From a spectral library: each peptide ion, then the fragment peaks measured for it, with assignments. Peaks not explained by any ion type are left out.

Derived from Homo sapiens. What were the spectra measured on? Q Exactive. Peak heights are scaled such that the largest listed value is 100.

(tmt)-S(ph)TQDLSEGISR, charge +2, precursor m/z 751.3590
[230.171, 100] [intact tag]
[175.119, 39] [y(1)+]
[432.257, 36] [y(4)+]
[761.416, 31] [y(7)+]
[702.370, 17] [p-H3PO4++]
[643.326, 14] [b(4)-H3PO4+]
[158.093, 12] [y(1)-NH3+]
[245.125, 10] [y(2)-NH3+]
[112.088, 9] [Imm-R-NH3]
[648.335, 7] [y(6)+]
[397.170, 6] [b(1)+]
[262.152, 6] [y(2)+]
[102.056, 6] [Imm-E]
[1105.549, 5] [y(10)+]
[400.240, 5] [b(2)-H3PO4+]
[876.443, 5] [y(8)+]
[101.072, 4] [Imm-Q]
[741.303, 4] [b(4)+]
[743.407, 4] [y(7)-H2O+]
[157.109, 4] [y(1)-H2O+]
[274.104, 3] [int(SEG)]
Certainty: high

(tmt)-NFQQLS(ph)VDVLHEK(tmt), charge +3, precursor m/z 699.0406
[376.276, 100] [y(1)+]
[230.170, 78] [intact tag]
[110.072, 76] [Imm-H]
[505.319, 55] [y(2)+]
[642.378, 37] [y(3)+]
[619.341, 21] [b(3)+]
[120.081, 19] [Imm-F]
[102.055, 16] [Imm-E]
[101.071, 14] [Imm-Q]
[747.399, 14] [b(4)+]
[1143.601, 13] [b(8)-H3PO4+]
[321.693, 13] [y(3)++]
[344.213, 11] [b(1)+]
[487.308, 10] [y(2)-H2O+]
[491.280, 10] [b(2)+]
[755.461, 8] [y(4)+]
[251.151, 7] [int(LH)]
[267.109, 7] [int(HE)]
[249.099, 5] [int(HE-H2O)]
[1242.670, 5] [b(9)-H3PO4+]
[1355.755, 5] [b(10)-H3PO4+]
[239.114, 4] [int(HE-CO)]
Certainty: high